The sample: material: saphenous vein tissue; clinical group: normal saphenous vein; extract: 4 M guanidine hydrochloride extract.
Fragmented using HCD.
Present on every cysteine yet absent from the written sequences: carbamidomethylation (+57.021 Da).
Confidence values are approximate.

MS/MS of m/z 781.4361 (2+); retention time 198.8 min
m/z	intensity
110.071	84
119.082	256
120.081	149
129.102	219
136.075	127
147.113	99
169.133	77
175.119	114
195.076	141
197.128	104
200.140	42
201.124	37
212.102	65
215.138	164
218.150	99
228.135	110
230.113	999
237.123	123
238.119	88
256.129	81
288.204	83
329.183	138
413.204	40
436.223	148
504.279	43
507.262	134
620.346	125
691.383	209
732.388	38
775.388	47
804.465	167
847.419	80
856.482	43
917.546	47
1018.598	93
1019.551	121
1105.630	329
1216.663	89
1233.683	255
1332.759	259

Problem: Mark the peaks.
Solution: 147.113 -> y1; 218.150 -> y2; 436.223 -> y4; 507.262 -> y5; 620.346 -> y6; 691.383 -> y7; 804.465 -> y8; 917.546 -> y9; 1018.598 -> y10; 1105.630 -> y11; 1233.683 -> y12; 1332.759 -> y13; 230.113 -> b2; 329.183 -> b3; 129.102 -> y1-H2O; 200.140 -> y2-H2O; 201.124 -> y2-NH3; 1216.663 -> y12-NH3; 212.102 -> b2-H2O; 197.128 -> int. TL-H2O; 215.138 -> int. TL; 228.135 -> int. QV

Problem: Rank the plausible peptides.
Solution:
- TQVQSTLLALASMAK, probability 99%

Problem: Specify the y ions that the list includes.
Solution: y1, y2, y4, y5, y6, y7, y8, y9, y10, y11, y12 and y13.

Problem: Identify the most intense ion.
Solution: Assignment for m/z 230.113: b2, i.e. the first 2 residues (TQ), charge 1+.

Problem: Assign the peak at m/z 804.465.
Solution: The m/z 804.465 peak is y8, meaning the last 8 residues (LALASMAK), charge 1+.